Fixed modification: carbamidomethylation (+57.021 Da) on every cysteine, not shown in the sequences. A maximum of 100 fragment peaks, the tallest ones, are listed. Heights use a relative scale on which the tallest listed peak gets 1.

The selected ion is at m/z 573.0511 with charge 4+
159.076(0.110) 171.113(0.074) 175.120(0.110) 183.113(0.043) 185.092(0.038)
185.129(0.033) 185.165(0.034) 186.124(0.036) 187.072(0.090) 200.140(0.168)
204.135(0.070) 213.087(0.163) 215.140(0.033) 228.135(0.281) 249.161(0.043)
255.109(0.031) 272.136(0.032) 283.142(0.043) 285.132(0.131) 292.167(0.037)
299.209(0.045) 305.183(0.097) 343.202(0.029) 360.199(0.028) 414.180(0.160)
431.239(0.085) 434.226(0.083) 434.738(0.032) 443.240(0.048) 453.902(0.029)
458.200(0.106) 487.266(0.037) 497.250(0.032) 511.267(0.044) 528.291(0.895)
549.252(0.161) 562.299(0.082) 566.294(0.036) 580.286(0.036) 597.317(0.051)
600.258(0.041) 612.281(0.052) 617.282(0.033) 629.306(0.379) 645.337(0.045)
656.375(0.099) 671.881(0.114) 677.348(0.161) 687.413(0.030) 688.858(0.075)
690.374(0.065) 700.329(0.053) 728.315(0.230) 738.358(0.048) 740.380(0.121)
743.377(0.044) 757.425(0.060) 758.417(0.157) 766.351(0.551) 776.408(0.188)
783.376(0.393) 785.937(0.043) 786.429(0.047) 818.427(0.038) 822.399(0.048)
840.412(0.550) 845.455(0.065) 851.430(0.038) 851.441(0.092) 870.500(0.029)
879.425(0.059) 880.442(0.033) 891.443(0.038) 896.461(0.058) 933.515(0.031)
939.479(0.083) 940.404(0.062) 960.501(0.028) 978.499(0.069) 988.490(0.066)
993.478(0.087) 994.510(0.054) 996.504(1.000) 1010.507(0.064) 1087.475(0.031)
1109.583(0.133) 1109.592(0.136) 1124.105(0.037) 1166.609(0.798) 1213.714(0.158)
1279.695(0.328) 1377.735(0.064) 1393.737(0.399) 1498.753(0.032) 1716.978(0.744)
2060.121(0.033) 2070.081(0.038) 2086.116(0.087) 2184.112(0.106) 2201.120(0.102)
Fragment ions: 204.135 -> y2 | 305.183 -> y3 | 434.226 -> y4 | 549.252 -> y5 | 677.348 -> y6 | 840.412 -> y7 | 939.479 -> y8 | 996.504 -> y9 | 1109.583 -> y10 | 1166.609 -> y11 | 1279.695 -> y12 | 1393.737 -> y13 | 187.072 -> b2 | 458.200 -> b4 | 612.281 -> b6 | 783.376 -> b7 | 896.461 -> b8 | 1010.507 -> b9 | 562.299 -> b10 2+ | 186.124 -> y2-H2O | 822.399 -> y7-H2O | 978.499 -> y9-H2O | 688.858 -> y13-NH3 2+ | 2086.116 -> y19-NH3 | 2201.120 -> y20-NH3 | 766.351 -> b7-NH3 | 993.478 -> b9-NH3 | 159.076 -> a2 | 171.113 -> int LG | 200.140 -> int IN-CO | 228.135 -> int IN | 272.136 -> int DR | 292.167 -> int YK
Call: ADDRPGK[Carbamyl]INLGIGVYKDETGK
Conf.: 90%
Chemical formula: C98H161N29O34
Calculated monoisotopic mass: 2288.1761 Da
Share of listed intensity explained: 51%

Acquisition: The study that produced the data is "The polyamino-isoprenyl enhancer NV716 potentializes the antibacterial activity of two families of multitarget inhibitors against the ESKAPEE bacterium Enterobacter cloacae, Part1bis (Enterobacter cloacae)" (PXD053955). The sample derives from Enterobacter cloacae. Digestion was done with trypsin. The peptides were measured on Q Exactive Plus. Peaks come from MaxQuant's processed lists, in which most multiply charged fragments are given as 1+.